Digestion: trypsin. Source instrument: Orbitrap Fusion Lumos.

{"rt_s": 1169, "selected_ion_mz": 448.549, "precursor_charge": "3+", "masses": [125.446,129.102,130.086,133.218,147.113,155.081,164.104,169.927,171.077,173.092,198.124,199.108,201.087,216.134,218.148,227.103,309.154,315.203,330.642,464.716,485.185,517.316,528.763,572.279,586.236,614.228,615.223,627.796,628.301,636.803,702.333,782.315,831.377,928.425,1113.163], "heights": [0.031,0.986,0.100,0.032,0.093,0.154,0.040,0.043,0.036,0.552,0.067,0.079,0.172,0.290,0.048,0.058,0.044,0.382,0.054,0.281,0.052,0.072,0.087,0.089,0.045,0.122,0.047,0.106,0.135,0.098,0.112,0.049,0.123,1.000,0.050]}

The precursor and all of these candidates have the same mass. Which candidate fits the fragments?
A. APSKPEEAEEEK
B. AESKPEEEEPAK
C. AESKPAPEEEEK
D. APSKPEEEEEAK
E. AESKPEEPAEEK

Choice B, AESKPEEEEPAK. Matches among the b and y ions: 2 for A, 11 for B, 8 for C, 3 for D and 9 for E.

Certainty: 99%
Fragment assignments: {"y1+": 147.113, "y2+": 218.148, "y3+": 315.203, "y6+": 702.333, "y7+": 831.377, "y8+": 928.425, "y8++": 464.716, "y9++": 528.763, "y10++": 572.279, "y11++": 636.803, "b2+": 201.087, "y1-H2O+": 129.102, "y1-NH3+": 130.086, "y11-H2O++": 627.796, "a2+": 173.092, "int(SK-H2O)": 198.124, "int(PE-CO)": 199.108, "int(SK)": 216.134, "int(PE)": 227.103, "int(PEEE)": 485.185, "int(PEEEE)": 614.228, "y11-H2O++ M+1": 628.301}